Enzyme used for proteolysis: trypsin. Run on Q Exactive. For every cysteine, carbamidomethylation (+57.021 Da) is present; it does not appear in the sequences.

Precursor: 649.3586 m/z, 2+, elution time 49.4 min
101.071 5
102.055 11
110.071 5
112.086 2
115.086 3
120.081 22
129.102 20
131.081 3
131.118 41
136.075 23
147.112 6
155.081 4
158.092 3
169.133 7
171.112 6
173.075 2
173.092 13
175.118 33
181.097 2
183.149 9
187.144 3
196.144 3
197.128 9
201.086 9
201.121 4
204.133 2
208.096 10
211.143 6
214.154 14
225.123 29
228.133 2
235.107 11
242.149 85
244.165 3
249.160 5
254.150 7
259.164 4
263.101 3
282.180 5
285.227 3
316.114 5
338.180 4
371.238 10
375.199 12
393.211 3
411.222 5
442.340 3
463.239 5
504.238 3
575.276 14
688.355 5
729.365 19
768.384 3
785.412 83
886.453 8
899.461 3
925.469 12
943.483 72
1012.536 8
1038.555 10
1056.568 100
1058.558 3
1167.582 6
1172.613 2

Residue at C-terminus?
Arginine [R].

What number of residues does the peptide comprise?
12 residues in total.

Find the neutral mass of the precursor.
(m/z − 1.00728) × 2 = 1296.703 Da.

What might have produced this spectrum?
IQIGTPLAEAER (0.99)

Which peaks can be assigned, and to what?
101.071 → Q immonium
102.055 → E immonium
112.086 → R-NH3 immonium
158.092 → y1-NH3
171.112 → IG internal
173.092 → AE-CO internal
175.118 → y1
183.149 → PL-CO internal
201.086 → AE internal
211.143 → PL internal
214.154 → a2
225.123 → b2-NH3
242.149 → b2
282.180 → PLA internal
375.199 → y3
393.211 → y7²⁺
411.222 → PLAE internal
463.239 → y9-H2O²⁺
504.238 → y4
575.276 → y5
688.355 → y6
768.384 → y7-NH3
785.412 → y7
886.453 → y8
925.469 → y9-H2O
943.483 → y9
1038.555 → y10-H2O
1056.568 → y10
1167.582 → y11-NH3

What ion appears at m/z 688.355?
m/z: 688.355 | Ion: y6 | Description: the last 6 residues (LAEAER), charge 1+